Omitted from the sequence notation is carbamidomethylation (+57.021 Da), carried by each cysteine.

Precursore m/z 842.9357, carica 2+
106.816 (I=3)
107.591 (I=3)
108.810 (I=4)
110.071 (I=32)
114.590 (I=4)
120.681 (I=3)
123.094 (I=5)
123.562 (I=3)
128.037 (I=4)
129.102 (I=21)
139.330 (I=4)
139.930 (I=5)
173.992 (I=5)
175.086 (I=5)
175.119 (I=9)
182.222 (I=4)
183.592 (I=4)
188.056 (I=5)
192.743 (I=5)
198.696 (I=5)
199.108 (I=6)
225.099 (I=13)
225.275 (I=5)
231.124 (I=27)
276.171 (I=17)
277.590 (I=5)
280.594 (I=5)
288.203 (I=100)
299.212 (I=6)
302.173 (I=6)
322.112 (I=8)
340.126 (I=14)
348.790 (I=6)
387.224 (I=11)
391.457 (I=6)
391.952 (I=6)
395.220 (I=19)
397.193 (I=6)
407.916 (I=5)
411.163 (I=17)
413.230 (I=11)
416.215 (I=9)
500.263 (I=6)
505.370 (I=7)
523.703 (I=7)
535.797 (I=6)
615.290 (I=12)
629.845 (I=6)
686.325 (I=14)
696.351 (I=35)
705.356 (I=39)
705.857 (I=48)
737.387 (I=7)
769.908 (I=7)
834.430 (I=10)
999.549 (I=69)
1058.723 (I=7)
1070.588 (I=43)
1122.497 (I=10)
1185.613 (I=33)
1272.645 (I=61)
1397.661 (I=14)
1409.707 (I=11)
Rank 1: FKHSDAPSAEVIDLR
Assignment confidence: 99%
PTMs: none
Chemical formula: C74H117N21O24
Calculated monoisotopic mass: 1683.8580 Da
Intensity explained: 72%
Precursor neutral mass: 1683.857 Da
Stretches of unproven order: F1-K2, P7-D13
Peak identities:
106.816 (I=3) "?"
107.591 (I=3) "?"
108.810 (I=4) "?"
110.071 (I=32) "immonium H"
114.590 (I=4) "?"
120.681 (I=3) "?"
123.094 (I=5) "?"
123.562 (I=3) "?"
128.037 (I=4) "?"
129.102 (I=21) "?"
139.330 (I=4) "?"
139.930 (I=5) "?"
173.992 (I=5) "?"
175.086 (I=5) "?"
175.119 (I=9) "y1"
182.222 (I=4) "?"
183.592 (I=4) "?"
188.056 (I=5) "?"
192.743 (I=5) "?"
198.696 (I=5) "?"
199.108 (I=6) "?"
225.099 (I=13) "HS internal"
225.275 (I=5) "?"
231.124 (I=27) "?"
276.171 (I=17) "b2"
277.590 (I=5) "?"
280.594 (I=5) "?"
288.203 (I=100) "y2"
299.212 (I=6) "?"
302.173 (I=6) "?"
322.112 (I=8) "HSD-H2O internal"
340.126 (I=14) "HSD internal"
348.790 (I=6) "?"
387.224 (I=11) "?"
391.457 (I=6) "?"
391.952 (I=6) "?"
395.220 (I=19) "b3-H2O"
397.193 (I=6) "?"
407.916 (I=5) "?"
411.163 (I=17) "HSDA internal"
413.230 (I=11) "b3"
416.215 (I=9) "?"
500.263 (I=6) "b4"
505.370 (I=7) "?"
523.703 (I=7) "?"
535.797 (I=6) "y10^2"
615.290 (I=12) "b5"
629.845 (I=6) "?"
686.325 (I=14) "b6"
696.351 (I=35) "y13-H2O^2"
705.356 (I=39) "y13^2"
705.857 (I=48) "y13^2 isotope"
737.387 (I=7) "?"
769.908 (I=7) "?"
834.430 (I=10) "precursor-NH3^2"
999.549 (I=69) "y9"
1058.723 (I=7) "?"
1070.588 (I=43) "y10"
1122.497 (I=10) "?"
1185.613 (I=33) "y11"
1272.645 (I=61) "y12"
1397.661 (I=14) "b13"
1409.707 (I=11) "y13"

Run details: The sample was sourced from Prevotella intermedia ATCC 25611 = DSM 20706. Recorded for this sample: strain: ATCC 25611. enzyme=trypsin. What were the spectra measured on? Orbitrap Fusion Lumos.